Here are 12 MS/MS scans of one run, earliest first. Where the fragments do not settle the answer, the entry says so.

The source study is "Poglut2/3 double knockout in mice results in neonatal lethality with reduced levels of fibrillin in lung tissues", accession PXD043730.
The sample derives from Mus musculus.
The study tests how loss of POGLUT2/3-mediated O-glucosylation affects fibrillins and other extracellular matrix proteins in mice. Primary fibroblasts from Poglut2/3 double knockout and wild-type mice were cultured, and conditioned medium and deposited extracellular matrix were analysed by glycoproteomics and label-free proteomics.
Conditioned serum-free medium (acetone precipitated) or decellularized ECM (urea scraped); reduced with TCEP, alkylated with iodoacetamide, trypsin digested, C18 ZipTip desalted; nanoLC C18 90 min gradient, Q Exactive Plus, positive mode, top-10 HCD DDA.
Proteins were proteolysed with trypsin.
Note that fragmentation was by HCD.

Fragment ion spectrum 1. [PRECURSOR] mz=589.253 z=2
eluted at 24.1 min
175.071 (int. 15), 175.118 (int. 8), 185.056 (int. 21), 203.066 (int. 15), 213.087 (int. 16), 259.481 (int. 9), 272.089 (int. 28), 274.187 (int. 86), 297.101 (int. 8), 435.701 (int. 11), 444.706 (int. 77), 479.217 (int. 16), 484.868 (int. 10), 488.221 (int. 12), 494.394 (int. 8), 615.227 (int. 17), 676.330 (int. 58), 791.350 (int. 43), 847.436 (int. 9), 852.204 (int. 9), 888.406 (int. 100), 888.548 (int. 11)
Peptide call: DSSPDSAEDVR - confident, 99%
Mods: none | Molecular formula: C45H72N14O23 | Matched intensity: 89% | Precursor neutral mass: 1176.491 Da | Order taken from the database: D1-S2, S6-D9
Assigned peaks: 175.07 a2 | 175.12 y1 | 185.06 b2-H2O | 203.07 b2 | 213.09 PD internal | 272.09 b3-H2O | 274.19 y2 | 435.70 y8-H2O++ | 444.71 y8++ | 479.22 y9-H2O++ | 488.22 y9++ | 615.23 PDSAED internal | 676.33 y6 | 791.35 y7 | 888.41 y8

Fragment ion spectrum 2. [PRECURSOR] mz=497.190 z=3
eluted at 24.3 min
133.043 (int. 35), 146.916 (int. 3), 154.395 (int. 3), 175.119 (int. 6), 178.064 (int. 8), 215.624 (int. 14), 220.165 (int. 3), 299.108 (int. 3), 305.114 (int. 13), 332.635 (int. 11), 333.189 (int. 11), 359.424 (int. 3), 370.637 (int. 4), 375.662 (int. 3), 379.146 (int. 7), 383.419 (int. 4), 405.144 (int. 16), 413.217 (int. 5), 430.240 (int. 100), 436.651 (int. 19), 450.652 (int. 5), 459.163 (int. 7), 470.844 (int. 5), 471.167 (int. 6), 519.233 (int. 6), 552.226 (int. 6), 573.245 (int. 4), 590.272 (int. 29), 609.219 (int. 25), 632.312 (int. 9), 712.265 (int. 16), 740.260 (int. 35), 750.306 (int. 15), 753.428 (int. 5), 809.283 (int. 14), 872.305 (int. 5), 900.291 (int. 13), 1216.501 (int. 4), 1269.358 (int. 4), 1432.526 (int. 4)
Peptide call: C(+39.99)HRDGMC(+57.02)C(+57.02)PGTR - leaning, 70%
Precursor neutral mass: 1488.548 Da
Assigned peaks: 133.04 immonium C(cam) | 175.12 y1 | 215.62 y4++ | 305.11 b5++ | 333.19 y3 | 370.64 b6++ | 413.22 y4-NH3 | 430.24 y4 | 450.65 b7++ | 573.25 y5-NH3 | 590.27 y5 | 609.22 b5 | 712.27 a6 | 740.26 b6 | 750.31 y6 | 900.29 b7

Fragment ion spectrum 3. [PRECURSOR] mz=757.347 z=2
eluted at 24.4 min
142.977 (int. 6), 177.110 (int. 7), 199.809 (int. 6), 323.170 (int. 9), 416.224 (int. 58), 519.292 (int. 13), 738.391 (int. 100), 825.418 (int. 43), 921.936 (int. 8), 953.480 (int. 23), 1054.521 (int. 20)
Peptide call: DSEQTQSPPQPGSR - fairly confident, 90%
Mods: none | Molecular formula: C60H96N20O26 | Matched intensity: 87% | Precursor neutral mass: 1512.679 Da | Order taken from the database: D1-Q4, P8-Q10, P11-R14
Assigned peaks: 323.17 PPQ internal | 416.22 y4 | 738.39 y7 | 825.42 y8 | 953.48 y9 | 1054.52 y10

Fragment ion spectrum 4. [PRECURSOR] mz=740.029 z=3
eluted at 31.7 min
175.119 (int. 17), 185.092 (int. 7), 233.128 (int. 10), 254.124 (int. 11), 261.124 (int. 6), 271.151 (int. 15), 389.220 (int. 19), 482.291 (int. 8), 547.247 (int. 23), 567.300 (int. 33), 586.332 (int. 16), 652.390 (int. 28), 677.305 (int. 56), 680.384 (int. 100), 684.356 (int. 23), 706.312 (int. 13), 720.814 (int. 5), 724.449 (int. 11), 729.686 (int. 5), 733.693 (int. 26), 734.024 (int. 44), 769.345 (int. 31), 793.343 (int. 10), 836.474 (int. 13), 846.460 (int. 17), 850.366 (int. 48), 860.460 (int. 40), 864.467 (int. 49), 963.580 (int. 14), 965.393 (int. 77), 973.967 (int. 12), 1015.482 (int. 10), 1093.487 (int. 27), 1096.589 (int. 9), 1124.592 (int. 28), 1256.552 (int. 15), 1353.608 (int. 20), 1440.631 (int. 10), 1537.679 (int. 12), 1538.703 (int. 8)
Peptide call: NRPAGAIPSPYKDGSSNNSER as its M+1 isotope - confident, 99%
Mods: none | Molecular formula: C91H145N31O34 | Matched intensity: 88% | Precursor neutral mass: 2217.065 Da (M+1 peak) | Order taken from the database: N1-R2, P3-A6, S16-E20
Assigned peaks: 175.12 y1 | 185.09 PS internal | 233.13 PY-CO internal | 254.12 b2-NH3 | 261.12 PY internal | 271.15 b2 | 389.22 b8++ | 547.25 y10++ | 567.30 b6 | 652.39 a7 | 677.31 y12++ | 680.38 b7 | 684.36 b13++ | 706.31 y6 | 720.81 y13++ | 733.69 prec-H2O+++ | 734.02 prec-NH3+++ | 769.35 y14++ | 793.34 y7 | 836.47 a9 | 846.46 b9-H2O | 850.37 y8 | 864.47 b9 | 965.39 y9 | 973.97 y19++ | 1093.49 y10 | 1096.59 a11 | 1124.59 b11 | 1256.55 y11 | 1353.61 y12 | 1440.63 y13 | 1537.68 y14

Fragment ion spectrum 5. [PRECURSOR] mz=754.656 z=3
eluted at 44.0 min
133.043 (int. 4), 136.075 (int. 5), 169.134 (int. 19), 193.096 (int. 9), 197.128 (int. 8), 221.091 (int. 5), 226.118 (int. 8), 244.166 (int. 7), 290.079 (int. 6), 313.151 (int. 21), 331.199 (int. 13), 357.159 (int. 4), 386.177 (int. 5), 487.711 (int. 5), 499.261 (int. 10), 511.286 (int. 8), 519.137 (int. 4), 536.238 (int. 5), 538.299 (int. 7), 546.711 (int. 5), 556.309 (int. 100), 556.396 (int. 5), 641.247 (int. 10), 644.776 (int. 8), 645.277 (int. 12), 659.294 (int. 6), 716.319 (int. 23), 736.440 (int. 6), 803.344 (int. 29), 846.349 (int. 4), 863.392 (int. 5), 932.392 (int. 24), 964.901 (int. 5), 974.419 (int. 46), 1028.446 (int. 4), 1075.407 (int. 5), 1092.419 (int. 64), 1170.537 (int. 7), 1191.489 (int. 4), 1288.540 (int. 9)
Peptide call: GYIGTHC(+57.02)GQPVC(+57.02)ESGC(+57.02)LN(-17.03)GGR - leaning, 70%
Precursor neutral mass: 2260.946 Da
Assigned peaks: 133.04 immonium C(cam) | 136.08 immonium Y | 169.13 PV-CO internal | 193.10 a2 | 197.13 PV internal | 221.09 b2 | 226.12 QP internal | 290.08 C(+57.02)E internal | 357.16 PVC(+57.02) internal | 386.18 y4 | 487.71 b9++ | 499.26 y5 | 536.24 b10++ | 546.71 y10++ | 644.78 y12++ | 645.28 y12++ isotope | 659.29 y6 | 716.32 y7 | 803.34 y8 | 846.35 b8 | 932.39 y9 | 964.90 y18++ | 974.42 b9 | 1075.41 y10-NH3 | 1092.42 y10 | 1170.54 b11 | 1191.49 y11 | 1288.54 y12

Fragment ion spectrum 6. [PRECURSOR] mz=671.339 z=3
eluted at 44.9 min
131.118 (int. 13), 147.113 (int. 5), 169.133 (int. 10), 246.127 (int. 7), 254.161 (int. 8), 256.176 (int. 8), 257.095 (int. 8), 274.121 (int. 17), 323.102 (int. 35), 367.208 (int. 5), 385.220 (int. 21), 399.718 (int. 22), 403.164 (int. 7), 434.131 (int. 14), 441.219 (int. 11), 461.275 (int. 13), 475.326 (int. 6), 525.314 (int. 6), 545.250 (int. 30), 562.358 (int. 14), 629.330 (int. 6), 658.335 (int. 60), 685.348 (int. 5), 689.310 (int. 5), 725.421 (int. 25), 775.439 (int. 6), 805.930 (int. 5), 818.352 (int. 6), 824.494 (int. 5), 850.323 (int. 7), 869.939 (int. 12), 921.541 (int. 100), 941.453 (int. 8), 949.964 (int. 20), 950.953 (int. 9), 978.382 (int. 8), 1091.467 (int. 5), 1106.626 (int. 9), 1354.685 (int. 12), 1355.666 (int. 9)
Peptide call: IC(+57.02)EVRPC(+47.98)GQPVYSSLKK - fairly confident, 85%
Mods: carbamidomethylation on C2 and trioxidation on C7 | Molecular formula: C85H142N24O28S2 | Matched intensity: 71% | Precursor neutral mass: 2010.995 Da | Order taken from the database: V4-R5, P6-C7, G8-Q9, S14-K16
Assigned peaks: 147.11 y1 | 246.13 a2 | 254.16 RP internal | 256.18 VR internal | 274.12 b2 | 367.21 EVR-H2O internal | 385.22 EVR internal | 403.16 b3 | 434.13 PC(+47.98)GQ internal | 461.28 y8++ | 475.33 y4 | 545.25 C(+57.02)EVR internal | 562.36 y5 | 658.34 b5 | 725.42 y6 | 824.49 y7 | 869.94 y15++ | 921.54 y8 | 941.45 y16-NH3++ | 949.96 y16++ | 1091.47 b9 | 1106.63 y10 | 1354.69 y12

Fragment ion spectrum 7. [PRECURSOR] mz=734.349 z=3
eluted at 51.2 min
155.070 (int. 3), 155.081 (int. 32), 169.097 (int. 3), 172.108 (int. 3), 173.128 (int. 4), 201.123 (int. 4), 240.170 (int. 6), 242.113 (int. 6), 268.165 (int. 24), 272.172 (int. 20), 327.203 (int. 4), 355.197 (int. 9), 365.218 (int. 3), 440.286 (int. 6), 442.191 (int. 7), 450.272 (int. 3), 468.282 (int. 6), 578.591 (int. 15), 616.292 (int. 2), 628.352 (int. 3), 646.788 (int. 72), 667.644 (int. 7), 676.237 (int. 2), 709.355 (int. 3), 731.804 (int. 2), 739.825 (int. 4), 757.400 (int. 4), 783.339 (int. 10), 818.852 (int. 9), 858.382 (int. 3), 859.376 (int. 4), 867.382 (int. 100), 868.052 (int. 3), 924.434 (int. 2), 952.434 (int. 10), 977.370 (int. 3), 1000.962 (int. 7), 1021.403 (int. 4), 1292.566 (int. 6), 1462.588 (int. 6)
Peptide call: LSPGLPASADPC(+57.02)YDEAREPR - confident, 99%
Mods: carbamidomethylation on C12 | Molecular formula: C93H145N27O33S | Matched intensity: 86% | Precursor neutral mass: 2200.025 Da | Order taken from the database: L1-S2, A9-D10, P11-D14, A16-E18, P19-R20
Assigned peaks: 155.08 PG internal | 169.10 PA internal | 173.13 a2 | 201.12 b2 | 242.11 SPG internal | 268.17 PGL internal | 272.17 y2 | 327.20 a4 | 355.20 b4 | 365.22 PGLP internal | 440.29 a5 | 442.19 PASAD internal | 450.27 b5-H2O | 468.28 b5 | 628.35 y5 | 646.79 y10++ | 667.64 y18+++ | 739.83 y12++ | 757.40 y6 | 783.34 y13++ | 818.85 y14++ | 858.38 y15-H2O++ | 867.38 y15++ | 952.43 y17++ | 1000.96 y18++ | 1292.57 y10

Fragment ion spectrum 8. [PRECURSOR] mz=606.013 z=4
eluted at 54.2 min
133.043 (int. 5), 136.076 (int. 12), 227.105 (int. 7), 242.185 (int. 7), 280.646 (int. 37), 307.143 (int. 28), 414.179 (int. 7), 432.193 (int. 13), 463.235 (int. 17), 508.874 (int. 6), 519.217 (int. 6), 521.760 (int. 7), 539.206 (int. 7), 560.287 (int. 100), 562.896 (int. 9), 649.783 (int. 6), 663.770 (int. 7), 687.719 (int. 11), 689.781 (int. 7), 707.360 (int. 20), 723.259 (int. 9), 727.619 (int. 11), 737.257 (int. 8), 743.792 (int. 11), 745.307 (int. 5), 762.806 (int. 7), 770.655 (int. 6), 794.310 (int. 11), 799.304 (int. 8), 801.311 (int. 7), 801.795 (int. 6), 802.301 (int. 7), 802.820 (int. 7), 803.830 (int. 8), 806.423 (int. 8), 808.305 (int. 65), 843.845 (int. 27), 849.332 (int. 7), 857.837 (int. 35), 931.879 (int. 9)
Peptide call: IKGTQC(+57.02)EDINEC(+57.02)EVFPGVC(+57.02)K, carrying a calcium ion in place of two protons (+37.947 Da) at an undetermined site - fairly confident, 90%
Precursor neutral mass: 2420.023 Da
Assigned peaks: 133.04 immonium C(cam) | 242.19 b2 | 280.65 y5++ | 307.14 y2 | 414.18 PGVC(+57.02) internal | 463.24 y4 | 560.29 y5 | 663.77 b11++ | 707.36 y6 | 743.79 b12++ | 745.31 y12++ | 794.31 y13-NH3++ | 799.30 b13-H2O++ | 802.82 y13++ | 806.42 y7 | 808.31 b13++ | 849.33 b14-NH3++ | 857.84 b14++

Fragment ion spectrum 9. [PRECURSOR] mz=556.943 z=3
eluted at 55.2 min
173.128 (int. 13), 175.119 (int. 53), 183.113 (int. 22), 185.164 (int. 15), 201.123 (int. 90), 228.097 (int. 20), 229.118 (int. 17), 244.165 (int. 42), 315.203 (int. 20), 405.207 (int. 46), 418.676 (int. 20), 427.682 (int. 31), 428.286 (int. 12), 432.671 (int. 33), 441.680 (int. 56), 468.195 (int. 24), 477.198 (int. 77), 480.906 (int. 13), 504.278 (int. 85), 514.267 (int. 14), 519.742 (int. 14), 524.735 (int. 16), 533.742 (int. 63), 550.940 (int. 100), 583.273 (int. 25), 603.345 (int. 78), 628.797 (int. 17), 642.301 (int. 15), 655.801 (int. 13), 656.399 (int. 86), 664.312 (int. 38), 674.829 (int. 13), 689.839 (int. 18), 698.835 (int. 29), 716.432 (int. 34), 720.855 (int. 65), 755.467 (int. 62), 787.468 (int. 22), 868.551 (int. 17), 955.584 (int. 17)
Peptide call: EVLASSQEALVVTER, carrying a calcium ion in place of two protons (+37.947 Da) at an undetermined site - fairly confident, 90%
Precursor neutral mass: 1667.807 Da
Assigned peaks: 175.12 y1 | 201.12 a2 | 229.12 b2 | 405.21 y3 | 480.91 y13+++ | 504.28 y4 | 550.94 prec-H2O+++ | 603.35 y5 | 628.80 y11++ | 655.80 y12-NH3++ | 664.31 y12++ | 716.43 y6 | 720.86 y13++ | 787.47 y7

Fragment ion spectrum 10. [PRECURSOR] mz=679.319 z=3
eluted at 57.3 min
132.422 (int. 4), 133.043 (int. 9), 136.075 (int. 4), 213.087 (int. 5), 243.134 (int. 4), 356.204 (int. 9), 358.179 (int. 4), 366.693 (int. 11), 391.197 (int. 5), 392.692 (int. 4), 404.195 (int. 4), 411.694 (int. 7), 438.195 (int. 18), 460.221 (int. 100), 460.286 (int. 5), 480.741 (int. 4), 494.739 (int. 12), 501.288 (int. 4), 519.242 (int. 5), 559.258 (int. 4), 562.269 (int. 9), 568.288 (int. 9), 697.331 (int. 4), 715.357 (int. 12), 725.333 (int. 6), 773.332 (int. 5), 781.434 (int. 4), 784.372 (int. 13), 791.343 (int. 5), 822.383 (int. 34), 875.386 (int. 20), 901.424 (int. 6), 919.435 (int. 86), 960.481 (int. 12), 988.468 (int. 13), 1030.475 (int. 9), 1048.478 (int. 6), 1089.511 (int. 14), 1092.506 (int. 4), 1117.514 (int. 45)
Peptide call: unknown
Precursor neutral mass: 2034.935 Da

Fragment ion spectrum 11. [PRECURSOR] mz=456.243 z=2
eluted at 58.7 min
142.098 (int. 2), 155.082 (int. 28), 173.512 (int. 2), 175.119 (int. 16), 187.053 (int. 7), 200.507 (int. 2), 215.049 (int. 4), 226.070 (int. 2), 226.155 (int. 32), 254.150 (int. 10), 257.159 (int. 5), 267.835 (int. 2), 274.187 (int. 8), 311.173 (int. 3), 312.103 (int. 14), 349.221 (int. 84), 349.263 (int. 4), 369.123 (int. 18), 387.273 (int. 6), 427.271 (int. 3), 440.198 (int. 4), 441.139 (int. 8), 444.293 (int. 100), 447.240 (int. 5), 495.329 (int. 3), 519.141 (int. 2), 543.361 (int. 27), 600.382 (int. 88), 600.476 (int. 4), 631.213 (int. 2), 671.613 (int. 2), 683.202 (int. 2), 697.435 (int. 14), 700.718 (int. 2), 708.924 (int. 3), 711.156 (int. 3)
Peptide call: C(+39.99)APGVGLVR - leaning, 75%
Precursor neutral mass: 910.471 Da
Assigned peaks: 155.08 PG internal | 175.12 y1 | 187.05 a2 | 215.05 b2 | 254.15 PGV internal | 257.16 y2-NH3 | 274.19 y2 | 311.17 PGVG internal | 312.10 b3 | 349.22 y7++ | 369.12 b4 | 387.27 y3 | 427.27 y4-NH3 | 444.29 y4 | 447.24 prec-H2O++ | 543.36 y5 | 600.38 y6 | 697.44 y7

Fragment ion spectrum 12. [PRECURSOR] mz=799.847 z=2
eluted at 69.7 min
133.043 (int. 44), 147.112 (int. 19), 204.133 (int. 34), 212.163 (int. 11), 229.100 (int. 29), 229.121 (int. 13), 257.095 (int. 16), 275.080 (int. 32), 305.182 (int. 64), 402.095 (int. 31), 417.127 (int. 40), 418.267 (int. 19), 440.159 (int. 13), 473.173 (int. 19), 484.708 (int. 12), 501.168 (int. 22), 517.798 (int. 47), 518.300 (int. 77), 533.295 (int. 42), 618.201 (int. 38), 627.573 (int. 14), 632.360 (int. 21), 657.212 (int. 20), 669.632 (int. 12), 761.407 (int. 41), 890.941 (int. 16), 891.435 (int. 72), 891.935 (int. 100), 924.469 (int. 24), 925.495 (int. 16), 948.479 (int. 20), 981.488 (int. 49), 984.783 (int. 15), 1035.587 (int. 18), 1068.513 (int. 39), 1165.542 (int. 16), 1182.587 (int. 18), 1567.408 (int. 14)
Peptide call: C(+39.99)IC(+57.02)NSGYEVDITGK - leaning, 75%
Precursor neutral mass: 1597.679 Da
Assigned peaks: 133.04 immonium C(cam) | 147.11 y1 | 204.13 y2 | 229.10 a2 | 257.10 b2 | 275.08 C(+57.02)N internal | 305.18 y3 | 417.13 b3 | 418.27 y4 | 533.30 y5 | 618.20 b5 | 632.36 y6 | 657.21 b6-H2O | 761.41 y7 | 924.47 y8 | 981.49 y9 | 1068.51 y10 | 1165.54 y11-NH3 | 1182.59 y11